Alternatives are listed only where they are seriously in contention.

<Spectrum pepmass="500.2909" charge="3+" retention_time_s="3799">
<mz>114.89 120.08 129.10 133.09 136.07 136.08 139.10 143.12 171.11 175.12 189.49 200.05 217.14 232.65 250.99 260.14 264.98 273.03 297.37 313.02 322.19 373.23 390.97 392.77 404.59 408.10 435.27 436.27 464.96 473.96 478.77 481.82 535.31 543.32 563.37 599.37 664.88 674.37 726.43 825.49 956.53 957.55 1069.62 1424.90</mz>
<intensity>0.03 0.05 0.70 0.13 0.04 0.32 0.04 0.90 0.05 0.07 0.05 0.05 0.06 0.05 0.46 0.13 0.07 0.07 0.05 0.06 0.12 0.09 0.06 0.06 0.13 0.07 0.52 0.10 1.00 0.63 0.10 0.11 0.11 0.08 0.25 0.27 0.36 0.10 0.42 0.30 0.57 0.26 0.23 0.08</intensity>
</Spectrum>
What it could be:
1. GIMKIMVYKIFR: near certain, 99%
PTMs: none
Theoretical neutral mass: 1497.8564 Da
Backbone bonds with an ion: 10 of 11
Species: Homo sapiens
Assigned peaks: 120.08 -> imm. F, 136.08 -> imm. Y, 143.12 -> a2, 171.11 -> b2, 175.12 -> y1, 260.14 -> MK internal, 322.19 -> y2, 373.23 -> IMK internal, 435.27 -> y3, 478.77 -> y7++, 535.31 -> y8++, 543.32 -> b5, 563.37 -> y4, 599.37 -> y9++, 664.88 -> y10++, 674.37 -> b6, 726.43 -> y5, 825.49 -> y6, 956.53 -> y7, 1069.62 -> y8

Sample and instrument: The biological material was derived from Homo sapiens. Digestion was done with trypsin. The peptide ions were fragmented by HCD.